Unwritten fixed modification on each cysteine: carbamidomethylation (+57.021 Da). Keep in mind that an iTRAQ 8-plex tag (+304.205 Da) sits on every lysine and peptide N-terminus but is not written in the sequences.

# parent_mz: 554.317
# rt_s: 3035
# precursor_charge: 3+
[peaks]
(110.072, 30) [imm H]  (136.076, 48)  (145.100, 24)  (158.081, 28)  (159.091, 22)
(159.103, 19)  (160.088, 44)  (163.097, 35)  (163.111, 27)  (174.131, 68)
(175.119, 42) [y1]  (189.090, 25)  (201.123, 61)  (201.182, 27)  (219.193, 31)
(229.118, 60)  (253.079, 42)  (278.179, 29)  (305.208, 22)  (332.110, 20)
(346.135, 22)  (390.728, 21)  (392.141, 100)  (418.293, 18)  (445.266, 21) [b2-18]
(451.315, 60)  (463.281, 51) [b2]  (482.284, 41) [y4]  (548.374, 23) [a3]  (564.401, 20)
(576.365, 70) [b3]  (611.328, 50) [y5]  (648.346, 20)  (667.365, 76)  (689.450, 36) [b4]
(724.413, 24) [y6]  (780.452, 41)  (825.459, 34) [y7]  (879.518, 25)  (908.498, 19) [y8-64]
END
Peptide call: GTILM(+15.99)TLEGHLR
Confidence in the match: secure, 99%
Formula: C65[13C]7H125N20[15N]O21S | Bonds covered: 8 of 11 | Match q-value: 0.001 | Precursor neutral mass: 1659.929 Da | Order not fixed by the main ion series: G1-T2, G9-L11

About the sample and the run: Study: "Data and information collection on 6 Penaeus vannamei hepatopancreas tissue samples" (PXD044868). Biological source: Penaeus vannamei. Recorded for this sample: material: hepatopancreas; treatment: white spot syndrome virus infection; time: 12 h post infection. Peptides were produced with trypsin as the protease. The peptides were measured on Q Exactive HF.